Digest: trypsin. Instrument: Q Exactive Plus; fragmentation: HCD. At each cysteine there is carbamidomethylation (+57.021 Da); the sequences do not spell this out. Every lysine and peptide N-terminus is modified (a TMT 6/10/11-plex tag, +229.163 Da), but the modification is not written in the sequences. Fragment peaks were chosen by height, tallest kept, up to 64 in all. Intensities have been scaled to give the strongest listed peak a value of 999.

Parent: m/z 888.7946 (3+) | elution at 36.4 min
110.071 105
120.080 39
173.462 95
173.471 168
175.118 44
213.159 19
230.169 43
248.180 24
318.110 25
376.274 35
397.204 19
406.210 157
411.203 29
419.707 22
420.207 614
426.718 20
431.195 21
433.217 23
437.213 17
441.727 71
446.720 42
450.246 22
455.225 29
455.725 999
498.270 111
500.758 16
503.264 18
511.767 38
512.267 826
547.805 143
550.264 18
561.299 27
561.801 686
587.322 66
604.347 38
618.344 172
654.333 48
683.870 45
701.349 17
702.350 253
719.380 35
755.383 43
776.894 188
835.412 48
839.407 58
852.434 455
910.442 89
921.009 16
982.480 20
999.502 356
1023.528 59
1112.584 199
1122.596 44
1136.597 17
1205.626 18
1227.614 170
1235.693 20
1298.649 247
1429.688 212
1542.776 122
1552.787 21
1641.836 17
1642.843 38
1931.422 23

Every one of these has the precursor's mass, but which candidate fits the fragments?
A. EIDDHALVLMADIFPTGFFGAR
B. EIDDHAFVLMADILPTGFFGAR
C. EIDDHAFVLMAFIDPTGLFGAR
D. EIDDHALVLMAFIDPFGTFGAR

It's A: EIDDHALVLMADIFPTGFFGAR.

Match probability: 99%
Interpreted peaks: 455.725 -> b6++, 512.267 -> b7++, 561.801 -> b8++, 420.207 -> b5++, 852.434 -> y8, 999.502 -> y9, 702.350 -> b4, 1298.649 -> y12, 1429.688 -> y13, 1112.584 -> y10, 776.894 -> b12++, 618.344 -> b9++, 1227.614 -> y11, 1542.776 -> y14, 110.071 -> imm H, 910.442 -> b6, 587.322 -> b3, 1023.528 -> b7, 839.407 -> b5, 654.333 -> y6, 835.412 -> y8-NH3, 683.870 -> b10++, 1122.596 -> b8, 175.118 -> y1, 230.169 -> tag ion, 755.383 -> y7, 446.720 -> b6-H2O++, 120.080 -> imm F, 719.380 -> b11++, 411.203 -> b5-H2O++, 318.110 -> internal MAD, 433.217 -> y4-NH3, 450.246 -> y4, 1552.787 -> b12, 431.195 -> internal LMAD, 982.480 -> y9-NH3, 426.718 -> y8++, 213.159 -> internal LV, 503.264 -> b7-H2O++, 550.264 -> internal PTGFF, 1641.836 -> y15, 437.213 -> internal DHAL